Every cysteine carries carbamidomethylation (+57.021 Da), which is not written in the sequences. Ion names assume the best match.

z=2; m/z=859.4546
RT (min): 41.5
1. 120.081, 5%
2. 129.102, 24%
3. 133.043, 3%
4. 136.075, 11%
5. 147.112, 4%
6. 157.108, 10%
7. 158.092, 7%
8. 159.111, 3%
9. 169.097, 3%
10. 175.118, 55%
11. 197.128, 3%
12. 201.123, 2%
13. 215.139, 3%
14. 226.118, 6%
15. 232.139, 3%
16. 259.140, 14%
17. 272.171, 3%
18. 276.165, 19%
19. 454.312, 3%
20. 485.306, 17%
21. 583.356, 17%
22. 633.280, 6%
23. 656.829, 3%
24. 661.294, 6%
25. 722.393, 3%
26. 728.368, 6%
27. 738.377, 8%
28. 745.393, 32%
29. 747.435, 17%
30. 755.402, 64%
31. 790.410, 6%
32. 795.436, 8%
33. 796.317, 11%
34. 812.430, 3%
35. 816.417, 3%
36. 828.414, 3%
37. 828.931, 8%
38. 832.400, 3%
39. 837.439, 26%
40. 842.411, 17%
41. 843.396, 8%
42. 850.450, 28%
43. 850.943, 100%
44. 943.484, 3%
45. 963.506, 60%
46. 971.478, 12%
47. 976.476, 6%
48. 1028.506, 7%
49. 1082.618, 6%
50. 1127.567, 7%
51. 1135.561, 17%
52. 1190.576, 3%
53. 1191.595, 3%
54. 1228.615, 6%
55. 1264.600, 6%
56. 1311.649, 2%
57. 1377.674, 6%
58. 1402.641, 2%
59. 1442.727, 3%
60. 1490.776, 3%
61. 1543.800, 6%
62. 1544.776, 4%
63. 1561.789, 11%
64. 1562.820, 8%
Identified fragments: {"175.118": "y1 +R", "276.165": "y2 +T", "747.435": "y7", "963.506": "y9 +SE", "1135.561": "y11 +GD", "1264.600": "y12 +E", "1377.674": "y13 +L", "1490.776": "y14 +L", "1561.789": "y15 +A", "454.312": "b4", "583.356": "b5 +E", "755.402": "b7 +GD", "971.478": "b9 +SE", "1028.506": "b10 +G", "1127.567": "b11 +V", "1228.615": "b12 +T", "1442.727": "b14 +TL", "1543.800": "b15 +T", "157.108": "y1-H2O", "158.092": "y1-NH3", "259.140": "y2-NH3", "1544.776": "y15-NH3", "738.377": "b7-NH3", "1311.649": "b13-H2O", "656.829": "b13-NH3²⁺", "943.484": "a9", "850.450": "precursor-H2O²⁺", "850.943": "precursor-NH3²⁺", "197.128": "internal-TL-H2O", "201.123": "internal-VT", "215.139": "internal-TL"}
Peptide: RALLEGDSEGVTTLTR (almost certain, 99%)
Modified residues: none
Formula: C71H124N22O27
Monoisotopic mass: 1716.9006 Da
Share of listed intensity explained: 66%
Cleavages seen: 12 of 15
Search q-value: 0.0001
Measured neutral mass: 1716.895 Da
Order taken from the database: G6-D7, S8-E9, T13-L14

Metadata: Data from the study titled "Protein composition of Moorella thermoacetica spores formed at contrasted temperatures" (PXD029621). The sample was taken from Moorella thermoacetica ATCC 39073. Protease: trypsin. Precursors were fragmented using HCD; instrument: Exactive Plus.